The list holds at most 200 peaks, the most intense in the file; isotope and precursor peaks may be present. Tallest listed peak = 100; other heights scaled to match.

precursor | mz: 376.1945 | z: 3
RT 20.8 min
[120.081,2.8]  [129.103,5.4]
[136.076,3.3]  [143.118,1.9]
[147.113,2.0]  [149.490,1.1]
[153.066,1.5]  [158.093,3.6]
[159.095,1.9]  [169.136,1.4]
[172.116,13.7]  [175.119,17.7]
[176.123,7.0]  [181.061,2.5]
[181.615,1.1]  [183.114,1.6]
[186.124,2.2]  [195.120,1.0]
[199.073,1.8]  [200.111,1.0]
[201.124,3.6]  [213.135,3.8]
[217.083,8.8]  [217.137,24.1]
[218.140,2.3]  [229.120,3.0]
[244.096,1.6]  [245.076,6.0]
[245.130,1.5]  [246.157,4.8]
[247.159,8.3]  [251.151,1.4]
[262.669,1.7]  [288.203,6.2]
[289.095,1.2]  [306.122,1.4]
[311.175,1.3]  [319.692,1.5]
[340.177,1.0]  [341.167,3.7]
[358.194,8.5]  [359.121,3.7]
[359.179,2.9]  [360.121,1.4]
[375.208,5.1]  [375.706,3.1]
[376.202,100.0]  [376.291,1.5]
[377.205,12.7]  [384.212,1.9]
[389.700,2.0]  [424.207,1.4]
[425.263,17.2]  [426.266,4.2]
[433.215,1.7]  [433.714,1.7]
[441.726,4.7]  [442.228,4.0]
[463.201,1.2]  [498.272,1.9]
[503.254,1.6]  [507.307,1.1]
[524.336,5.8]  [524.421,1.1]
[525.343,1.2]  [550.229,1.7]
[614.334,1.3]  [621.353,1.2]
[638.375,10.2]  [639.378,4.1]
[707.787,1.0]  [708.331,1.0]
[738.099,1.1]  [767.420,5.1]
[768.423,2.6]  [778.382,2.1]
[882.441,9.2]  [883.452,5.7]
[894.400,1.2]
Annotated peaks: y1 +R at 175.119 | y2 +L at 288.203 | y3 +H at 425.263 | y3^2+ at 213.135 | y4 +V at 524.336 | y4^2+ at 262.669 | y5 +N at 638.375 | y5^2+ at 319.692 | y6 +E at 767.420 | y6^2+ at 384.212 | y7 +D at 882.441 | y7^2+ at 441.726 | y8^2+ +I at 498.272 | b2 +MI at 245.130 | y1-NH3 at 158.093 | y4-NH3 at 507.307 | y5-NH3 at 621.353 | y5-NH3^2+ at 311.175 | y7-NH3^2+ at 433.215 | a2 at 217.137 | ID-CO internal at 201.124 | DE-CO internal at 217.083 | ID internal at 229.120 | EN internal at 244.096 | DE internal at 245.076 | HL internal at 251.151 | DEN internal at 359.121 | a2 isotope at 218.140 | DEN internal isotope at 360.121 | y3 isotope at 426.266 | y7-NH3^2+ isotope at 433.714 | y7^2+ isotope at 442.228 | y4 isotope at 525.343 | y5 isotope at 639.378 | y6 isotope at 768.423 | y7 isotope at 883.452
Likeliest peptide: MIDENVHLR
Assignment confidence: very high
Modifications: none; Calculated mass: 1125.5601 Da; Error: +1.4 ppm; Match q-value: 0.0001

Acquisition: Conditions of this sample: organism: Plasmodium falciparum; strain: NF54; extract: streptavidin pull-down of biotinylated proteins; method: nanoLC-MS/MS Orbitrap Exploris 480 DDA positive mode. Cleaved with trypsin. The technique used to fragment the peptides was HCD.